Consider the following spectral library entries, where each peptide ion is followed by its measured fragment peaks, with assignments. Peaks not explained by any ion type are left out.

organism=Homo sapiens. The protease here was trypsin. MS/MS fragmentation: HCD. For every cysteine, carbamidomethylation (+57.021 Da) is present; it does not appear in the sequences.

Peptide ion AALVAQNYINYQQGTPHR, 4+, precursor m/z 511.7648
101.071  11 [immonium Q]
110.071  26 [immonium H]
115.087  12 [a2]
136.076  100 [immonium Y]
143.081  8 [b2]
143.118  4 [int. VA-CO]
158.092  4 [y1-NH3]
171.112  3 [int. VA]
175.119  25 [y1]
185.165  8 [int. LV-CO]
200.102  7 [int. AQ]
213.159  3 [int. LV]
228.135  4 [int. IN]
235.118  4 [int. PH]
243.108  3 [int. QN]
250.118  19 [int. NY-CO]
256.165  19 [b3]
278.113  3 [int. NY]
292.128  3 [int. YQ]
312.177  2 [y2]
391.195  3 [int. NYI]
403.207  3 [y7-H2O²⁺]
403.697  3 [y7-NH3²⁺]
409.230  25 [y3]
567.298  23 [y5]
678.328  4 [y6-NH3]
695.358  24 [y6]
806.390  4 [y7-NH3]
823.410  12 [y7]
986.472  4 [y8]
1100.514  3 [y9]
Confidence in the match: very strong

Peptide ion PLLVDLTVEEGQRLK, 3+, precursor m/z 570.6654
101.071  8 [immonium Q]
102.055  12 [immonium E]
129.102  31 [y1-H2O]
130.086  10 [y1-NH3]
147.113  36 [y1]
183.150  96 [a2]
211.144  61 [b2]
260.197  9 [y2]
324.227  22 [b3]
416.297  7 [y3]
586.832  24 [y10²⁺]
601.377  30 [y5]
644.345  27 [y11²⁺]
693.879  37 [y12²⁺]
730.417  23 [y6]
750.427  100 [y13²⁺]
806.964  27 [y14²⁺]
859.464  38 [y7]
958.521  23 [y8]
1059.569  24 [y9]
1287.674  8 [y11]
Confidence in the match: very strong

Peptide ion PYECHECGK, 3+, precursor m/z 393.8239
102.055  23 [immonium E]
110.072  61 [immonium H]
129.102  94 [y1-H2O]
130.086  51 [y1-NH3]
133.043  18 [immonium C(cam)]
136.076  100 [immonium Y]
147.113  68 [y1]
204.134  23 [y2]
233.129  55 [a2]
261.123  11 [b2]
315.636  16 [y5²⁺]
364.165  36 [y3]
395.653  33 [y6²⁺]
408.651  12 [b6²⁺]
451.168  56 [y7-H2O²⁺]
460.175  14 [y7²⁺]
475.201  29 [y4-H2O]
493.209  31 [y4]
541.706  73 [y8²⁺]
630.265  25 [y5]
790.298  41 [y6]
919.337  14 [y7]
Confidence in the match: very strong